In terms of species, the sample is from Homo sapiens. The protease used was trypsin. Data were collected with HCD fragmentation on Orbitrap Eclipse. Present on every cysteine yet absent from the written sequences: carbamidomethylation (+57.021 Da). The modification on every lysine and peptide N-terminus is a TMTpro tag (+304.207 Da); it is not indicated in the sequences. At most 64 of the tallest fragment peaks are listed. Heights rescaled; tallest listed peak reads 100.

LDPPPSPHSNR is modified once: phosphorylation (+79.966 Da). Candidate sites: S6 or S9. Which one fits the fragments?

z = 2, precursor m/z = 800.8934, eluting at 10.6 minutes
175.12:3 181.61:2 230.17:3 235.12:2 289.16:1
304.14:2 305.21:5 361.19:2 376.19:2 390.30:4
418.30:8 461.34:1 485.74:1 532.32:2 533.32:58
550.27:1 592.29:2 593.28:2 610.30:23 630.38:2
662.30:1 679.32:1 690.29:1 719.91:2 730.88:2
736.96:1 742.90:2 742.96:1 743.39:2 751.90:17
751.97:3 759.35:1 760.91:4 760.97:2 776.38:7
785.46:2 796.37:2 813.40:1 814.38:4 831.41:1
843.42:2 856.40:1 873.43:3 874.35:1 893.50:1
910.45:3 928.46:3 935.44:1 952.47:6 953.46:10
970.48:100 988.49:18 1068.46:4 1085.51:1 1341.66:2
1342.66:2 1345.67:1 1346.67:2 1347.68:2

It is S6, and not S9, that fits y3 at 376.19 and y5 at 610.30. With the modification at S6, the peptide reads LDPPPS(+79.97)PHSNR.

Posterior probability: 99%
What each peak is:
ion	m/z
y1	175.12
y2	289.16
y3	376.19
y5	610.30
y7	874.35
y9	1068.46
b1	418.30
b2	533.32
b3	630.38
y5-H2O	592.29
y5-NH3	593.28
y6-H3PO4	679.32
y7-H3PO4	776.38
y8-H3PO4	873.43
y9-H3PO4	970.48
y9-H3PO4++	485.74
y10-H3PO4	1085.51
b6-H3PO4	893.50
a1	390.30
p-H3PO4++	751.90
int(PH)	235.12
intact tag	305.21